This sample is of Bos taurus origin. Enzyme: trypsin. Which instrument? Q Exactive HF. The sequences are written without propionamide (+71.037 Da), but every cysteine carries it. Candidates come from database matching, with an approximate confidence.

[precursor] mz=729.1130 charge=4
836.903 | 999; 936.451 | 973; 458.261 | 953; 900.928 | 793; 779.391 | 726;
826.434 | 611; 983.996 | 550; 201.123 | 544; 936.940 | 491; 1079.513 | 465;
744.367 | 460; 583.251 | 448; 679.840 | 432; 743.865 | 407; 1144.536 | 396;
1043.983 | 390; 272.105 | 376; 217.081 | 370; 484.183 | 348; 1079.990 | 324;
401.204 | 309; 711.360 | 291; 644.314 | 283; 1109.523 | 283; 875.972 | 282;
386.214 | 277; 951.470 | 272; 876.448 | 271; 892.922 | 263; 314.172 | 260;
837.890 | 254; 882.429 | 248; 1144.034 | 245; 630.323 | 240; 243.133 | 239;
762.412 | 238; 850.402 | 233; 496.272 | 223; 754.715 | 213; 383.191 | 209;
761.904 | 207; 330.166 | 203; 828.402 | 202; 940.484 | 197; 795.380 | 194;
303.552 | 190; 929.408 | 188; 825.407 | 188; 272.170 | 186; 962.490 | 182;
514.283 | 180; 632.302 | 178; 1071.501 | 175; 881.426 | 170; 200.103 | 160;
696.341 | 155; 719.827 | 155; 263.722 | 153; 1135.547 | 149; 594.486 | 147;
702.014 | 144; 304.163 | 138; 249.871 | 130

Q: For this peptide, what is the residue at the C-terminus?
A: Arginine, R.

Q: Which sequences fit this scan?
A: SIEALLEASQAQDAQASRVEADQQQAR
Certainty: 0.99
Other possibilities: n/a

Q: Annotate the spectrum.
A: {"201.123": "b2", "314.172": "IEA internal", "330.166": "b3", "383.191": "b4-H2O", "401.204": "b4", "496.272": "b5-H2O", "514.283": "b5", "630.323": "y5", "644.314": "y11^2", "679.840": "y12^2", "696.341": "y19^3", "743.865": "y13^2", "744.367": "y13^2 iso1", "779.391": "y14^2", "828.402": "y15-NH3^2", "836.903": "y15^2", "900.928": "y16^2", "936.451": "y17^2", "1043.983": "y19^2", "1079.513": "y20^2", "1144.034": "y21^2", "1144.536": "y21^2 iso1"}

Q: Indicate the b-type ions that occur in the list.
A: b2, b3, b4 and b5.

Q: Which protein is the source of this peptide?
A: Ribosome binding protein 1 (RRBP1, F1MDC1), residues 1111 to 1137.

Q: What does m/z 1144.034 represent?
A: m/z 1144.034 = y21^2; the last 21 residues (EASQAQDAQASRVEADQQQAR), charge 2+.

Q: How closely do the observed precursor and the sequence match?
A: The m/z should be 729.1129 in theory, so the error is +0.2 ppm.